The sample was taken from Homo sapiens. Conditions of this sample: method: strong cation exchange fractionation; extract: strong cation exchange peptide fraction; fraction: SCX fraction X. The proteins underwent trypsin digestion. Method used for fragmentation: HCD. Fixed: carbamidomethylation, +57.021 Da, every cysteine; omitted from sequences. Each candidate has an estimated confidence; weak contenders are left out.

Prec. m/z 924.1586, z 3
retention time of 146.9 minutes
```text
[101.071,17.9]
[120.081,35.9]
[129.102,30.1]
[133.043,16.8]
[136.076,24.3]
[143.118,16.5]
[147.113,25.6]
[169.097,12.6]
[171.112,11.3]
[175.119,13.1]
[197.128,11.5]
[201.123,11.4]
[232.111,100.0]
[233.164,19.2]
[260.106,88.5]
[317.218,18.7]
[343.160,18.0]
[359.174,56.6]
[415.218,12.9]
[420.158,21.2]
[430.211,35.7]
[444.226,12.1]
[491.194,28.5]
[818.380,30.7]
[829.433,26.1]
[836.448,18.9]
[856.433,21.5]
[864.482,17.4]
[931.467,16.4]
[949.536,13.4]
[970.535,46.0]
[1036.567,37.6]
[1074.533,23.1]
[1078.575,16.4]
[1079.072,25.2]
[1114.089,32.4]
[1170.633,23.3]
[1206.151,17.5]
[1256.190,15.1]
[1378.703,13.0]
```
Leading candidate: CVVALATDPNILSLSGKVLPSCDLAR with an M+1 precursor
Confidence: very likely
Mods: only the fixed ones; Chemical formula: C119H205N33O38S2; From protein: Dehydrogenase/reductase SDR family member 1 (DHRS1, Q96LJ7); Protein positions: 235-260; Taxon: Homo sapiens; Measured neutral mass: 2769.454 Da (M+1 peak); Stretches of unproven order: C1-V2, T7-D8, P9-V18, P20-A25
Interpreted peaks:
232.11  a2
260.11  b2
359.17  b3
970.54  y18++
430.21  b4
1114.09  y21++
818.38  y7
1079.07  y20++ 13C
1170.63  y22++
1206.15  y23++
133.04  a1
143.12  internal VA-CO
931.47  y8
1078.58  y20++
175.12  y1
201.12  internal LS
171.11  internal VA